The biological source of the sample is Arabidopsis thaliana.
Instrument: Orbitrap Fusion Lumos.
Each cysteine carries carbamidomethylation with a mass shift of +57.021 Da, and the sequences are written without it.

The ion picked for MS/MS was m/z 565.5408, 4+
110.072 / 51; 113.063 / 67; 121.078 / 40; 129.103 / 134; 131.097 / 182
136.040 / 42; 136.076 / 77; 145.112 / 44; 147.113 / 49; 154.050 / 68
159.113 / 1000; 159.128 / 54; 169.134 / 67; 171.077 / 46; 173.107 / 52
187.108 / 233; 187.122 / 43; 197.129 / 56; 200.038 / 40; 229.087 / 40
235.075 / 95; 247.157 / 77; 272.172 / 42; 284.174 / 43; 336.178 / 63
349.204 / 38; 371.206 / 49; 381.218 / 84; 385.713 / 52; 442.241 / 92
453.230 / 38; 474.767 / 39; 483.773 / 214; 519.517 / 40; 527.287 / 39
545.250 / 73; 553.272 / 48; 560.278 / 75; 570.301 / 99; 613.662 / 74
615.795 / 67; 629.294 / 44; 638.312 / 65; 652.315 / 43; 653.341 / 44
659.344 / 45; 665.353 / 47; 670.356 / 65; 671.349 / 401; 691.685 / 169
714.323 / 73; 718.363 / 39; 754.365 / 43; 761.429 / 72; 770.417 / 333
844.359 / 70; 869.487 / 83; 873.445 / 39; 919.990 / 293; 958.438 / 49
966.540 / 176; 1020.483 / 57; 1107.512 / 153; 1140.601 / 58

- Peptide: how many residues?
  Its length is 22 residues.

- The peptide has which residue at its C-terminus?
  Lysine, symbol K.

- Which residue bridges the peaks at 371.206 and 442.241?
  The two peaks differ by 71.035; this matches alanine (A), residue mass 71.037.

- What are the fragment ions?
  H immonium = 110.072; y1-H2O = 129.103; y1 = 147.113; a2 = 159.113; PV-CO internal = 169.134; b2 = 187.108; PV internal = 197.129; SM[Oxidation] internal = 235.075; y2 = 284.174; y6^2 = 336.178; y3 = 371.206; y7^2 = 385.713; y4 = 442.241; y9-H2O^2 = 474.767; y9^2 = 483.773; y10^2 = 527.287; y5-NH3 = 553.272; b11^2 = 560.278; y5 = 570.301; y18^3 = 613.662; y6-H2O = 653.341; y6 = 671.349; y20^3 = 691.685; y7 = 770.417; y8 = 869.487; y18^2 = 919.990; y9 = 966.540; y11 = 1140.601

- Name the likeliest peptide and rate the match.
  SVSM[Oxidation]GSADRVLSSPVVTQASHK (confidence 99%)

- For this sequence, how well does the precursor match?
  The calculated m/z is 565.5404, so the error is +0.7 ppm.

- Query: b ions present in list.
  b2 and b11.